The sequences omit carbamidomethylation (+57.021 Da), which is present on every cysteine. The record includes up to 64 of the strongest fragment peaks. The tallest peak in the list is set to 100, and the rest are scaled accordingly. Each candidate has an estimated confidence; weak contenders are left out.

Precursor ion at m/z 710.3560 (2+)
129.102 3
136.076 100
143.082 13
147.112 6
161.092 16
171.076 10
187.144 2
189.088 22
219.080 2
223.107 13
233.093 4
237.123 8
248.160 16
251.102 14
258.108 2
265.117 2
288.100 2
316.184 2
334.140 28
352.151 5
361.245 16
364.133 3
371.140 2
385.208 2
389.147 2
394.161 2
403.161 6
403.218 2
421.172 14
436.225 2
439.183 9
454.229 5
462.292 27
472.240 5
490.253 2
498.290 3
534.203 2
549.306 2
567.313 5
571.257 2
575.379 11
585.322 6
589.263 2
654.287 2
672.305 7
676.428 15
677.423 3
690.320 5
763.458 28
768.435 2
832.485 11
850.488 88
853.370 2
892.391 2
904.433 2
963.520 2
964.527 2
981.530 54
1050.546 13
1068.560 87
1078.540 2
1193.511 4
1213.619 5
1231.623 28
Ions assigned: 129.102 is y1-H2O; 136.076 is imm(Y); 147.112 is y1; 161.092 is a2; 171.076 is b2-H2O; 189.088 is b2; 219.080 is int(SM); 223.107 is int(YS-CO); 233.093 is int(YS-H2O); 237.123 is int(TY-CO); 248.160 is y2; 251.102 is int(YS); 265.117 is int(TY); 316.184 is int(TLT); 334.140 is b3-H2O; 352.151 is b3; 361.245 is y3; 403.218 is int(STLT); 421.172 is b4-H2O; 439.183 is b4; 462.292 is y4; 575.379 is y5; 676.428 is y6; 763.458 is y7; 832.485 is y8-H2O; 850.488 is y8; 963.520 is y9-H2O; 964.527 is y9-H2O iso1; 981.530 is y9; 1050.546 is y10-H2O; 1068.560 is y10; 1213.619 is y11-H2O; 1231.623 is y11
Rank 1: STYSMSSTLTLTK - very strong, 99%
Formula: C60H102N14O23S; Calculated monoisotopic mass: 1418.6963 Da; Backbone bonds with an ion: 11 of 12; Neutral mass: 1418.697 Da; Order not fixed by the main ion series: S1-T2

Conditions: organism=Homo sapiens. Experimental condition: strain: HepG2; material: cell lysate; extract: anti-Flag pull-down; time: 24 h after adenovirus. The sample was digested using trypsin. Fragment spectra were generated by HCD and measured on Orbitrap Fusion.